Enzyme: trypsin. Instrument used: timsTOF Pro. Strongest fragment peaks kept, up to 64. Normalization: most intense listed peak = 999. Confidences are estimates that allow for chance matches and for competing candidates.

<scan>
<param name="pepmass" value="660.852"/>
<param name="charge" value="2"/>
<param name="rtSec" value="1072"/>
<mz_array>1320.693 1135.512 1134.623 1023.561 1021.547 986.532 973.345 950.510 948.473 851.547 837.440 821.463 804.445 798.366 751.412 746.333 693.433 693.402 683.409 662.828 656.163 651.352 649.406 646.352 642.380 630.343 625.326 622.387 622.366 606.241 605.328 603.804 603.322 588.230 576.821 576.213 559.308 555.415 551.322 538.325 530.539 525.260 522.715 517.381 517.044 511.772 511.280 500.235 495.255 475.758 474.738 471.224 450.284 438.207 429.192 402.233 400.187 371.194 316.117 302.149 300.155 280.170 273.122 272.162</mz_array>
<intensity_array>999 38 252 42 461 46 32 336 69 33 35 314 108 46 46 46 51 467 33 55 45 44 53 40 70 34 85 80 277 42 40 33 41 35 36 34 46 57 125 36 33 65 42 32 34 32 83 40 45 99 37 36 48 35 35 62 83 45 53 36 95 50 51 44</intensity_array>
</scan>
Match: ADIAEQAATKFR
Confidence in the match: very strong, 99%
Modified residues: none; Chemical formula: C57H93N17O19; Monoisotopic mass: 1319.6834 Da; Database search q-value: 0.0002; Measured neutral mass: 1319.689 Da
Peak assignments:
* 1320.693 = parent
* 693.402 = y6
* 1021.547 = y9
* 950.510 = y8
* 821.463 = y7
* 622.366 = y5
* 1134.623 = y10
* 551.322 = y4
* 804.445 = y7-17
* 475.758 = y8^2
* 300.155 = b3
* 625.326 = y11^2
* 511.280 = y9^2
* 402.233 = y7-18^2
* 450.284 = y3
* 559.308 = y10-17^2
* 371.194 = b4
* 272.162 = a3
* 500.235 = b5